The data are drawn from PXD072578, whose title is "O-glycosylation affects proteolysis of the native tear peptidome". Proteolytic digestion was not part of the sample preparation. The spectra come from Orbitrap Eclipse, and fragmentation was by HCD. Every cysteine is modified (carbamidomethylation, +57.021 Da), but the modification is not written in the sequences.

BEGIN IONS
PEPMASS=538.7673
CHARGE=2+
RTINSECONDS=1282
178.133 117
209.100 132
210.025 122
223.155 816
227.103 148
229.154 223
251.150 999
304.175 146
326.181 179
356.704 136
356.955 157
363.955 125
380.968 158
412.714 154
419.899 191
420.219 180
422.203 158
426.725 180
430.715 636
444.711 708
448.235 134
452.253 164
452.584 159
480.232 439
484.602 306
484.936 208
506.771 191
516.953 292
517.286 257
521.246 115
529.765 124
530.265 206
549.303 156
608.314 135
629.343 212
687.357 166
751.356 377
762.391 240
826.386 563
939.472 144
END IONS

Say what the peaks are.
326.18 [y3+], 608.31 [y6+], 826.39 [y8+], 939.47 [y9+], 251.15 [b2+], 751.36 [b7+], 444.71 [b8++], 480.23 [b9++], 762.39 [y8-CH4SO+], 304.18 [b3-H2O+], 687.36 [b7-CH4SO+], 223.16 [a2+], 506.77 [parent-CH4SO++], 529.77 [parent-H2O++]

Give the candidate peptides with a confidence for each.
HLAM[+15.9949]APNHAV (99%)